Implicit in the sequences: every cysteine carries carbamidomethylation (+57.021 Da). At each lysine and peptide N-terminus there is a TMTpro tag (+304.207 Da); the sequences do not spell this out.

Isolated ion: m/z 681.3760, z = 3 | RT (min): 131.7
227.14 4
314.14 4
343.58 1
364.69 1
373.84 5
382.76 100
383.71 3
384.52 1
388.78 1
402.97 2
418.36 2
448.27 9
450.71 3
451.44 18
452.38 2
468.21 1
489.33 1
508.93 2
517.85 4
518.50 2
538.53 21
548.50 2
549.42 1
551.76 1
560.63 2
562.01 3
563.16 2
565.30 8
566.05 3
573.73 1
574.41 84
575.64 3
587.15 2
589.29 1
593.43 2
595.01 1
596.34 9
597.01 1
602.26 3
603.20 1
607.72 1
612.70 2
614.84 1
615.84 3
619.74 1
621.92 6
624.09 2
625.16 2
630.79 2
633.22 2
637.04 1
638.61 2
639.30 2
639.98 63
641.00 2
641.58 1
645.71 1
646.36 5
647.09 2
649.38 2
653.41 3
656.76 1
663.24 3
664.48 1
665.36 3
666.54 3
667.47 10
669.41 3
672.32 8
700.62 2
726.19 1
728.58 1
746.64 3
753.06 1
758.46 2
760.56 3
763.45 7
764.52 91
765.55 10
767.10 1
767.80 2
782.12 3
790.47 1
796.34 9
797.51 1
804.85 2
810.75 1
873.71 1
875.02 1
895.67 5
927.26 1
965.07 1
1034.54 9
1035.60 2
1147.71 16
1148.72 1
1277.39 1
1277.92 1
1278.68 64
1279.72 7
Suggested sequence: LSWLDDLMPESK
Certainty: very strong, 99%
Modifications: only the fixed ones
Elemental formula: C80[13C]14H150N16[15N]4O27S
Theoretical neutral mass: 2041.1051 Da
Intensity explained: 75%
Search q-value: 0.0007
Neutral mass: 2041.106 Da
Peptide ends: one end was not made by the enzyme
Residues the ladder does not order: S2-D6
What each peak is:
451.44 y1
538.53 y2
667.47 y3
764.52 y4
382.76 y4²⁺
895.67 y5
448.27 y5²⁺
418.36 b1
1034.54 b6
517.85 b6²⁺
1147.71 b7
574.41 b7²⁺
1278.68 b8
639.98 b8²⁺
796.34 b11²⁺
746.64 y4-H2O
452.38 y1+i
765.55 y4+i
1035.60 b6+i
1148.72 b7+i
1279.72 b8+i

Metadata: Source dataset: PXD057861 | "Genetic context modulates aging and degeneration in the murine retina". This one is from Mus musculus. Proteomics part of a multi-omics study of retinal aging across nine genetically diverse mouse strains (C57BL/6J, 129S1/SvImJ, NZO/HlLtJ, WSB/EiJ, CAST/EiJ, PWK/PhJ, NOD/ShiLtJ, A/J, BALB/cJ) at 4, 12 and 18+ months in both sexes. Retinal samples were randomized into TMTpro 16-plex multiplexes with a pooled carrier channel, so each run mixes strains and ages. Sample details: material: retina; mixed conditions: nine mouse strains at 4, 12 and 18 months, both sexes, plus pooled carrier channel. enzyme=trypsin. Instrument used: Orbitrap Eclipse. Fragmentation used: CID. Fragment tolerance: 0.5 m/z.